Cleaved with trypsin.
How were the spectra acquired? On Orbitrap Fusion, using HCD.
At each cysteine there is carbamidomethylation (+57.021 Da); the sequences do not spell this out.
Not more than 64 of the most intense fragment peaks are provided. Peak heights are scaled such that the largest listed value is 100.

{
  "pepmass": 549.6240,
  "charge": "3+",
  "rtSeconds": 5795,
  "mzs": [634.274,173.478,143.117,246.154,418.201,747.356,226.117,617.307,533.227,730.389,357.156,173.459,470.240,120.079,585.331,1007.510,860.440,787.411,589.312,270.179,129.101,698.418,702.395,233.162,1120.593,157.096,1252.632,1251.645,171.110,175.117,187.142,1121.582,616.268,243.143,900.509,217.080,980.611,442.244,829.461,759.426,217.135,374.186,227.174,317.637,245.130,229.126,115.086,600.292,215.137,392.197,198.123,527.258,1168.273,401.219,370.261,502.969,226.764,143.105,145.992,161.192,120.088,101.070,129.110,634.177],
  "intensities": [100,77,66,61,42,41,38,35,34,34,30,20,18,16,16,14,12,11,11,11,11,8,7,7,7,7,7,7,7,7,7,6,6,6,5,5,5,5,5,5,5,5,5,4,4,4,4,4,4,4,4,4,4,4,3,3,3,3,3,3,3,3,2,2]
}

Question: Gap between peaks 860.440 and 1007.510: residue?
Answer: That is a gap of 147.070, so it matches phenylalanine (F) (residue mass 147.068).

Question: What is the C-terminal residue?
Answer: Arginine, i.e. R.

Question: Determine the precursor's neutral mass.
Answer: The neutral mass is 1645.850 Da, from (m/z − 1.00728) × 3.

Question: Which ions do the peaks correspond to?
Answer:
y1 +R: 175.117
y2 +A: 246.154
y4 +GD: 418.201
y5 +D: 533.227
y6 +T: 634.274
y6 2+: 317.637
y7 +I: 747.356
y7 2+: 374.186
y8 +I: 860.440
y9 +F: 1007.510
y10 +L: 1120.593
b2 +GI: 171.110
b5 +PQM: 527.258
b7 +LF: 787.411
y2-NH3: 229.126
y6-H2O: 616.268
y11-H2O 2+: 617.307
a2: 143.117
int. IT-CO: 187.142
int. PQ-CO: 198.123
int. IT: 215.137
int. TD: 217.080
int. ML-CO: 217.135
int. PQ: 226.117
int. II: 227.174
int. ML: 245.130
int. PQM: 357.156
int. MLF: 392.197
int. IPQM: 470.240
int. PQMLFI: 730.389
immonium Q: 101.070
immonium F: 120.079

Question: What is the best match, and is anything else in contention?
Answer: GIPQMLFIITDGDAR [secure]

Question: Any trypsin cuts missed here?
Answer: No missed sites.

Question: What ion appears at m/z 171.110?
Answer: For m/z 171.110, the assignment is b2: the first 2 residues (GI), charge 1+.

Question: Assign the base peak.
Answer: The identity of the m/z 634.274 peak is y6: the last 6 residues (TDGDAR), charge 1+.

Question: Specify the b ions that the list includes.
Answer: b2, b5 and b7.